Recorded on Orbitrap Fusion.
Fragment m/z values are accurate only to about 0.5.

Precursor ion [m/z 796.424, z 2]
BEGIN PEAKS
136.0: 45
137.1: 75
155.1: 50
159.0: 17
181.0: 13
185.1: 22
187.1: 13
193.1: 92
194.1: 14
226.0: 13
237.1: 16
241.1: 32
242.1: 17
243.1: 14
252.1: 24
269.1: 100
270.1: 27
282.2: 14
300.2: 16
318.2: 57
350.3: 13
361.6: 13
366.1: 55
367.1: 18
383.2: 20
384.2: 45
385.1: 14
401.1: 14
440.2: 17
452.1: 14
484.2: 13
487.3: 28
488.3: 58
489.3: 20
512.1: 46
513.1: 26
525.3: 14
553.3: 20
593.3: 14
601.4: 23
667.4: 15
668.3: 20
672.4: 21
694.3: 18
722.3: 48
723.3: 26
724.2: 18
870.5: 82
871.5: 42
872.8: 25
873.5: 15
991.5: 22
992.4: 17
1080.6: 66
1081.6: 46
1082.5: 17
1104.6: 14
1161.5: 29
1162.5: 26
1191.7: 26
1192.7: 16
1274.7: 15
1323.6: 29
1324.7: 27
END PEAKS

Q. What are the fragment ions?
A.
mz,ion
155.1,y_1
318.2,y_2
488.3,y_4
601.4,y_5
672.4,y_6
870.5,y_8
1080.6,y_10
1323.6,y_12
269.1,b_2
384.2,b_3
512.1,b_4
722.3,b_6
991.5,b_9
1104.6,b_10
1161.5,b_11
1274.7,b_12
137.1,y_1-H2O
300.2,y_2-H2O
1191.7,y_11-NH3
366.1,b_3-H2O
241.1,a_2
484.2,a_4
694.3,a_6
136.0,immonium Y
367.1,b_3-H2O 13C
385.1,b_3 13C
489.3,y_4 13C
723.3,b_6 13C
871.5,y_8 13C
992.4,b_9 13C
1081.6,y_10 13C
1162.5,b_11 13C
1192.7,y_11-NH3 13C
1324.7,y_12 13C

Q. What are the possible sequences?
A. HMDQPLPTAIGLYK(+8)
Probability: 99%
Alternative assignments: -

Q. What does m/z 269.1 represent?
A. m/z 269.1 = b_2; the first 2 residues (HM), charge 1+.